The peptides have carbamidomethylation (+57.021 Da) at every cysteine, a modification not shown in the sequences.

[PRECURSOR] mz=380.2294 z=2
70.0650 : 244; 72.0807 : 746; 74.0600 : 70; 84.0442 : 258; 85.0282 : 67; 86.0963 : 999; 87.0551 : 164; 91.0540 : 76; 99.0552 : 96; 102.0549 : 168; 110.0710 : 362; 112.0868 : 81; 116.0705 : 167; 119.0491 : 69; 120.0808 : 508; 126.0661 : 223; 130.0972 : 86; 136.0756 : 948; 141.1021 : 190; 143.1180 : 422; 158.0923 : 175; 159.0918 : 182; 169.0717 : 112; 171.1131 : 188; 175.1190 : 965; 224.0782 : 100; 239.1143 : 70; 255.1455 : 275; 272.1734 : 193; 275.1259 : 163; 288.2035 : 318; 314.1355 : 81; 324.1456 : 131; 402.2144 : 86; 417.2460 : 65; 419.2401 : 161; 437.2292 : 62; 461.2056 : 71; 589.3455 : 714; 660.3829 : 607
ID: GLGFLPR
Probability: 0.75
Runners-up: GLGLFPR 0.05
The order of two neighbouring residues is in doubt.
Fragment annotation, taking the likeliest candidate: {"imm P": 70.0650, "imm L/I": 86.0963, "imm R-NH3": 112.0868, "imm F": 120.0808, "a2": 143.1180, "y1-NH3": 158.0923, "b2": 171.1131, "y1": 175.1190, "y2-NH3": 255.1455, "y2": 272.1734, "y5": 589.3455}

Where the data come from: The sample under study is from Toxoplasma gondii ME49. Sample details: strain: ME49; extract: in-gel tryptic digest. Proteins were proteolysed with trypsin. The peptides were measured on Orbitrap Eclipse.